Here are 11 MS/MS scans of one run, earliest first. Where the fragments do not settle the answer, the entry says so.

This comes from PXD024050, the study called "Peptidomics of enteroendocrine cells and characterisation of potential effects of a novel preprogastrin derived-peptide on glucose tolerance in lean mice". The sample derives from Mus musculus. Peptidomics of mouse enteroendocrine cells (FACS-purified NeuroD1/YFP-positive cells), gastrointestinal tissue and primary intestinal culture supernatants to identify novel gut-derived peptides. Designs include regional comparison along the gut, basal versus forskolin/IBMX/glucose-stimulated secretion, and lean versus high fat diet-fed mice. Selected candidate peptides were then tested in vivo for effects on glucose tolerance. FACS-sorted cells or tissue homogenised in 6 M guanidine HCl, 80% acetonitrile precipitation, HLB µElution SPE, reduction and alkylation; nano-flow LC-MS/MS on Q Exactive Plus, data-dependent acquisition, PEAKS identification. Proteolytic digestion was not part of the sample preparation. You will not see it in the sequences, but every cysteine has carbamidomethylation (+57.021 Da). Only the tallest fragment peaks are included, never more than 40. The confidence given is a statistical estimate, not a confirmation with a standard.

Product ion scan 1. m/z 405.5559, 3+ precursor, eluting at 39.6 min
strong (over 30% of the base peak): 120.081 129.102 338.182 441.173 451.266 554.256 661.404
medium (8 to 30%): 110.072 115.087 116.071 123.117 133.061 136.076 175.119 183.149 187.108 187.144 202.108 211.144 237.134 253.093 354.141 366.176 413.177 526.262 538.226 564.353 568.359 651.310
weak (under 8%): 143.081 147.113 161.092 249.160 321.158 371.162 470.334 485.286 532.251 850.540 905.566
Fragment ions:
ion	m/z
imm H	110.07
imm Y	136.08
a2	161.09
y1	175.12
int(IP-CO)	183.15
int(IP)	211.14
int(DH)	253.09
y2-NH3	321.16
y2	338.18
int(TDH)	354.14
int(DHI)	366.18
a4	413.18
b4	441.17
y3	451.27
a5	526.26
b5	554.26
y4	564.35
b6	651.31
y5	661.40
Hits:
- STDHIPILYR, 0.90
Calculated monoisotopic mass: 1213.6455 Da
Share of listed intensity explained: 67%
Backbone bonds with an ion: 6 of 9

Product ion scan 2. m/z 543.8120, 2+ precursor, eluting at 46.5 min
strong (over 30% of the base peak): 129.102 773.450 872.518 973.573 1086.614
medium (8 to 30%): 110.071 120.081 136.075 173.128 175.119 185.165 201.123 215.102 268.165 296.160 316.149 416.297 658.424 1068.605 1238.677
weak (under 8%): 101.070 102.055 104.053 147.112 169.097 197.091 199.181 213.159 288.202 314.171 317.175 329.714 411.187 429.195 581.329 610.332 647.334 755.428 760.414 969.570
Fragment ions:
ion	m/z
imm E	102.06
int(TV-CO)	173.13
y1	175.12
b2-H2O	197.09
int(TV)	201.12
b2	215.10
y2	288.20
b3-H2O	296.16
b3	314.17
int(TVD)	316.15
y5(2+)	329.71
b4-H2O	411.19
y3	416.30
b4	429.20
y5	658.42
y6	773.45
y7	872.52
y8	973.57
precursor	1086.61
Hits:
- (+42.01)-ATVDLEKLR, 0.99
Calculated monoisotopic mass: 1085.6081 Da
Share of listed intensity explained: 68%
Backbone bonds with an ion: 7 of 8
Protein's organism: Mus musculus

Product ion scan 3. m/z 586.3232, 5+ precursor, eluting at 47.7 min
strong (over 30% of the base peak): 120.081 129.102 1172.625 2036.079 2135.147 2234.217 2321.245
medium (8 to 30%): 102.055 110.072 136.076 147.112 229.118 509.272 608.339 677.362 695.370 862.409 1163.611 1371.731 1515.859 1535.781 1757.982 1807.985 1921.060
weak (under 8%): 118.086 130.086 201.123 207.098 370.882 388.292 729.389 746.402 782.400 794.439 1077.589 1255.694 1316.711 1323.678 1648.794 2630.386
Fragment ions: -
Hits: no confident match

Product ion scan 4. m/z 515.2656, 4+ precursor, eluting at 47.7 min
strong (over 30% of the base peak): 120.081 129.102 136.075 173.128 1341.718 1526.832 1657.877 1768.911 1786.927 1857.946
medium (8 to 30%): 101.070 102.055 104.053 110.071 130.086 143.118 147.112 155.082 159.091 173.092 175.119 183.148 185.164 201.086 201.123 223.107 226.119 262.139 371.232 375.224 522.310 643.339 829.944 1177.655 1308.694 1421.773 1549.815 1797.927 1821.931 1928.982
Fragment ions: -
Hits: unidentified

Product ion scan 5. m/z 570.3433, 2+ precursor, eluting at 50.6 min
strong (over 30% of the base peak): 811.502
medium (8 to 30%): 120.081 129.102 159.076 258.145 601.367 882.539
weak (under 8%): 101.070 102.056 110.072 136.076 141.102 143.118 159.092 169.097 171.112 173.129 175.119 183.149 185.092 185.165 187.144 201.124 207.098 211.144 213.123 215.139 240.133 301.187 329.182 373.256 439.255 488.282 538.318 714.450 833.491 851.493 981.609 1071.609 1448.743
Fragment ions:
ion	m/z
int(AP-CO)	141.10
int(VA-CO)	143.12
b2	159.08
int(AP)	169.10
int(VA)	171.11
y1	175.12
int(PI-CO)	183.15
int(PI)	211.14
b3-H2O	240.13
b3	258.15
y5(2+)	301.19
b4	329.18
y3	373.26
int(PIID)	439.26
y4	488.28
y5	601.37
y6	714.45
y7	811.50
y8	882.54
y9	981.61
Hits:
- TGVAPIIDVVR, 0.99
Calculated monoisotopic mass: 1138.6710 Da
Share of listed intensity explained: 72%
Backbone bonds with an ion: 8 of 10
Protein's organism: Mus musculus

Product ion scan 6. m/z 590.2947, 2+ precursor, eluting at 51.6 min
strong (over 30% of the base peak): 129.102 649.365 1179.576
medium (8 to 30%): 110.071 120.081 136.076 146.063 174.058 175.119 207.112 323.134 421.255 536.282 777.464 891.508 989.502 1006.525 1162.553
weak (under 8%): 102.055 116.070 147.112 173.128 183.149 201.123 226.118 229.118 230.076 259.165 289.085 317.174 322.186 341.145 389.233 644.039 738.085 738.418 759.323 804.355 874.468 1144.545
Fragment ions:
ion	m/z
imm F	120.08
a1	146.06
b1	174.06
y1	175.12
int(LD-CO)	201.12
int(LD)	229.12
int(DN)	230.08
b2	289.09
y2	322.19
y6(2+)	389.23
y3	421.26
y4	536.28
y5	649.37
y6	777.46
y7-NH3	874.47
y7	891.51
y8-NH3	989.50
y8	1006.53
precursor	1179.58
Hits:
- (+42.01)-MDNKLDVFR, 0.99
Calculated monoisotopic mass: 1178.5754 Da
Share of listed intensity explained: 65%
Backbone bonds with an ion: 8 of 8
Protein's organism: Mus musculus

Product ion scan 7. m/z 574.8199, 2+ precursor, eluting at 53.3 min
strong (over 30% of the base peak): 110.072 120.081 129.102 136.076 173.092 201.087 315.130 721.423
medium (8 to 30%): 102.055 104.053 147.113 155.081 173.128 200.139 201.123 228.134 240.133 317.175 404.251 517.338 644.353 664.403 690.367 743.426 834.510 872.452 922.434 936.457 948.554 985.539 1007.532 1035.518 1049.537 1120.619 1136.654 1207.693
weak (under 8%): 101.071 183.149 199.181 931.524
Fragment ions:
ion	m/z
imm E	102.06
imm F	120.08
y1-H2O	129.10
y1	147.11
a2	173.09
int(SL-CO)	173.13
int(NL-CO)	200.14
b2	201.09
int(SL)	201.12
int(NL)	228.13
b3	315.13
y4	404.25
y5	517.34
y6	664.40
y7	721.42
y8	834.51
y9-NH3	931.52
y9	948.55
Hits:
- AENLGFLGSLK, 0.99
Calculated monoisotopic mass: 1147.6237 Da
Share of listed intensity explained: 59%
Backbone bonds with an ion: 7 of 10
Protein's organism: Mus musculus

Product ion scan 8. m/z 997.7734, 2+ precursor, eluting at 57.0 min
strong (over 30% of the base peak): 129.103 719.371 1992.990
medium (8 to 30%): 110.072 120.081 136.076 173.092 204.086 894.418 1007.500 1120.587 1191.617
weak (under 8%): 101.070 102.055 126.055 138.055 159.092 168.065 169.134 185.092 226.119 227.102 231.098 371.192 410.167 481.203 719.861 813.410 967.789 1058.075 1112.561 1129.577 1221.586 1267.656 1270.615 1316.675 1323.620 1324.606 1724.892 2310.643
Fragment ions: -
Hits: unassigned

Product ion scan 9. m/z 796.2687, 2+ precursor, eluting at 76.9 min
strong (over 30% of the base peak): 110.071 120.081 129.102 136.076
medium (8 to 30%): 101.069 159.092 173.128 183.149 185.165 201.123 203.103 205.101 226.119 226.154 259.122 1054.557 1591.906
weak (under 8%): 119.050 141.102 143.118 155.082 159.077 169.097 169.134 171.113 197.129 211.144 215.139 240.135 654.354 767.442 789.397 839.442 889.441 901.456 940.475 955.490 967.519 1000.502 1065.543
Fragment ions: -
Hits: no reliable match

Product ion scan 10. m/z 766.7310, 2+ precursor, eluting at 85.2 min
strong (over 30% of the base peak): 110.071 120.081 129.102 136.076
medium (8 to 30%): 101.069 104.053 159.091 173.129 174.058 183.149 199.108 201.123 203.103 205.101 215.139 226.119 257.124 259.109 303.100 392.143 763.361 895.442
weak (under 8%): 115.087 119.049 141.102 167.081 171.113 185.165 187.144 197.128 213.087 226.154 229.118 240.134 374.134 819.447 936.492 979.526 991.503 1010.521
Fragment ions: -
Hits: not identified

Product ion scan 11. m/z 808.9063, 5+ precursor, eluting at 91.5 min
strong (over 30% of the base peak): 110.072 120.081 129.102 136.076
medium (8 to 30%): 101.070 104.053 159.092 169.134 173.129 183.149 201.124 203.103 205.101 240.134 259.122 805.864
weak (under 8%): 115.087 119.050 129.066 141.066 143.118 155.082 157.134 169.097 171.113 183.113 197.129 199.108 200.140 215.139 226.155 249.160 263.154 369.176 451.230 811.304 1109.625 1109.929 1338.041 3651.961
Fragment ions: -
Hits: unassigned